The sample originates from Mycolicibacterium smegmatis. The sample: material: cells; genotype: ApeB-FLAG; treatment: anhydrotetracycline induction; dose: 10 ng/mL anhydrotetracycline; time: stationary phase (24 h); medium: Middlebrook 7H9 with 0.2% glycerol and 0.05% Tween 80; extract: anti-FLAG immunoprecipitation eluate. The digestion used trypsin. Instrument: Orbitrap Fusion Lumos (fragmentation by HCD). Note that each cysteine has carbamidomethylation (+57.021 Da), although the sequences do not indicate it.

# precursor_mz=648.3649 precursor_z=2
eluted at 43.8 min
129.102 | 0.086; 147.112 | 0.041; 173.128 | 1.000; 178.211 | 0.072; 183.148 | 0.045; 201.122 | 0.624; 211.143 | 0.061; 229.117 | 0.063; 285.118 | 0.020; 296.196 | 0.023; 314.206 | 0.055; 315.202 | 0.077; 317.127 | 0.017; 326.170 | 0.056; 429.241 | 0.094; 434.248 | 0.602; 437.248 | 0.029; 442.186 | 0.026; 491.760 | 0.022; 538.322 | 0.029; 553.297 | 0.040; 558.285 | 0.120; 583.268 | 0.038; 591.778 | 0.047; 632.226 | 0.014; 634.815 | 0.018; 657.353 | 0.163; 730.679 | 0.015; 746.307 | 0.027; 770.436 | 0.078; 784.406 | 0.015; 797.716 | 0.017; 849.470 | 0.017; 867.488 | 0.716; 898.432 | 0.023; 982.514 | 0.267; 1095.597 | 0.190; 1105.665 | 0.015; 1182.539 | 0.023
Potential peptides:
* SIIDPLVENPAK: confident, 99%
Modifications: none | Formula: C58H98N14O19 | Error: +1.5 ppm | Cleavages seen: 8 of 11 | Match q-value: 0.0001 | Organism: Mycolicibacterium smegmatis | Measured neutral mass: 1294.715 Da
Fragment annotation: 129.10 = y1-H2O+ | 147.11 = y1+ | 173.13 = a2+ | 183.15 = internal PL-CO | 201.12 = b2+ | 211.14 = internal PL | 229.12 = internal ID | 296.20 = b3-H2O+ | 314.21 = b3+ | 315.20 = y3+ | 326.17 = internal IDP | 434.25 = y8++ | 491.76 = y9++ | 553.30 = internal PLVEN | 558.29 = y5+ | 657.35 = y6+ | 770.44 = y7+ | 849.47 = b8-H2O+ | 982.51 = y9+ | 1095.60 = y10+